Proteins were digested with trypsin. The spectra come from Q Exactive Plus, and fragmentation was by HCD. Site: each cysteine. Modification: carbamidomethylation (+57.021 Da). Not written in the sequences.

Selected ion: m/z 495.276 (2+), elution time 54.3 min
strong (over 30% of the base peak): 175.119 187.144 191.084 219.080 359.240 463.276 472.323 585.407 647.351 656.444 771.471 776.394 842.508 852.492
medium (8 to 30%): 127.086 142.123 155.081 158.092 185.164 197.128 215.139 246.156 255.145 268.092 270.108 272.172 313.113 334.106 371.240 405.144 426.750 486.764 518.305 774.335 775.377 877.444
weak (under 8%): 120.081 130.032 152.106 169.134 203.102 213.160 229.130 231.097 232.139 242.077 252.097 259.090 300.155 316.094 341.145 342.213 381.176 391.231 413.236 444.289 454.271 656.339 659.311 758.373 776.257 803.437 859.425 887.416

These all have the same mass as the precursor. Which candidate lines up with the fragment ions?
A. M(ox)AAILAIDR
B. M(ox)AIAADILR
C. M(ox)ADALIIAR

(C)

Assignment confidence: near certain, 99%
Peak labels: y7 (771.47); a2 (191.08); y6 (656.44); y4 (472.32); precursor-CH4SO 2+ (463.28); y5 (585.41); b2 (219.08); y3 (359.24); y1 (175.12); y8 (842.51); b3 (334.11); y2 (246.16); b4 (405.14); b3-CH4SO (270.11); precursor-NH3 2+ (486.76); y1-NH3 (158.09); b2-CH4SO (155.08); y3-NH3 (342.21); b4-CH4SO (341.15); y2-NH3 (229.13); int(DAL) (300.16); b3-H2O (316.09); int(DALI) (413.24)
Further peaks fit a co-eluting peptide: LTEEFVPR, charge 2, m/z 495.76; its peaks: b2 (215.14); y2 (272.17); y3 (371.24); y4 (518.31); y5 (647.35); y6 (776.39); y7 (877.44)